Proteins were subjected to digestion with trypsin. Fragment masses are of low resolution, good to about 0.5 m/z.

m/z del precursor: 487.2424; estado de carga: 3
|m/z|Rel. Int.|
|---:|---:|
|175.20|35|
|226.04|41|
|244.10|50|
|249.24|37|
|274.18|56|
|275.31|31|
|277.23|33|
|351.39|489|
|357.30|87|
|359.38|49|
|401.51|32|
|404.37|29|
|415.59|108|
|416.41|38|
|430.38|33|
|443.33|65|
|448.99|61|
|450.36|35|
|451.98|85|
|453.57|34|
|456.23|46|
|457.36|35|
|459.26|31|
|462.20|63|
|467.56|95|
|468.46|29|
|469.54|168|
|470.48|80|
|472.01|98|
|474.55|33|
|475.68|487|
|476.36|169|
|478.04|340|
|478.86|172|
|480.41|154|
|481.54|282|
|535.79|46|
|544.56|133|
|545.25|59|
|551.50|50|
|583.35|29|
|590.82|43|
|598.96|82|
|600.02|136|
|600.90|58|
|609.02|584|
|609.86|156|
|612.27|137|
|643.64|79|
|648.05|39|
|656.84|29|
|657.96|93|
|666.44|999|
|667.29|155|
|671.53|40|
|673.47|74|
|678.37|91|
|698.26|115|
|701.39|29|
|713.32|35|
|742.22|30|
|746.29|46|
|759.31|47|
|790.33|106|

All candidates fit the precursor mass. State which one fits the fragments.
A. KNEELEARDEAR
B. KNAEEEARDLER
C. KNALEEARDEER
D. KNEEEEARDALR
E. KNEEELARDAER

D, i.e. KNEEEEARDALR. Matched b and y ions: 7 for A, 8 for B, 5 for C, 13 for D and 8 for E.

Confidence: very high
Identified fragments:
175.20 y1
359.38 y3
701.39 y6
351.39 y6++
480.41 y8++
609.02 y10++
666.44 y11++
759.31 b6
456.23 y4-H2O
415.59 b7++ or y7++
612.27 b5-H2O or y5-H2O
481.54 precursor-H2O+++